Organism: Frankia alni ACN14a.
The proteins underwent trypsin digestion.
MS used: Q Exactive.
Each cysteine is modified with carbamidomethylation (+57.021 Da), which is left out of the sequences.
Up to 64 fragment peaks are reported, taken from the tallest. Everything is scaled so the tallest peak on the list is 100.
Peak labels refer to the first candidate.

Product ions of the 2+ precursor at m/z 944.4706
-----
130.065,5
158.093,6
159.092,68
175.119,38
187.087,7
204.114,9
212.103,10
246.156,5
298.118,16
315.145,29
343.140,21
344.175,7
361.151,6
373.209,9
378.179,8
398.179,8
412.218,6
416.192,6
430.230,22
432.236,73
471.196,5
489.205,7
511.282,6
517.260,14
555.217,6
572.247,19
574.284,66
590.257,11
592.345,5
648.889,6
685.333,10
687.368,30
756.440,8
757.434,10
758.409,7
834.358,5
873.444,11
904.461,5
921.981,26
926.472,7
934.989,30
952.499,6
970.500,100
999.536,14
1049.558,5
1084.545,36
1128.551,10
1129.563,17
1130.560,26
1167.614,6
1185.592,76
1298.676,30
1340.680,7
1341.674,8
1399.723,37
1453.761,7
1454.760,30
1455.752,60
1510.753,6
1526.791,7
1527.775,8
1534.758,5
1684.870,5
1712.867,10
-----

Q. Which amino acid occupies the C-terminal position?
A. Residue: lysine (K).

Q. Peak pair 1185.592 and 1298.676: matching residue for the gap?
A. Peak-to-peak difference 113.084; matches leucine or isoleucine (L/I), residue mass 113.084.

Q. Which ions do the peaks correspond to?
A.
m/z 373.21: y3
m/z 430.23: y4
m/z 517.26: y5
m/z 574.28: y6
m/z 687.37: y7
m/z 873.44: y8
m/z 970.50: y9
m/z 1084.55: y10
m/z 1185.59: y11
m/z 1298.68: y12
m/z 1399.72: y13
m/z 1527.78: y14
m/z 361.15: b3
m/z 489.21: b4
m/z 590.26: b5
m/z 412.22: y4-H2O
m/z 952.50: y9-H2O
m/z 1510.75: y14-NH3
m/z 343.14: b3-H2O
m/z 471.20: b4-H2O
m/z 572.25: b5-H2O
m/z 685.33: b6-H2O
m/z 212.10: int NP
m/z 315.15: int WQ
m/z 416.19: int WQT
m/z 159.09: imm(W)

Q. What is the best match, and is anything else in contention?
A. SSWQTITNPWLGSGPEK [probable]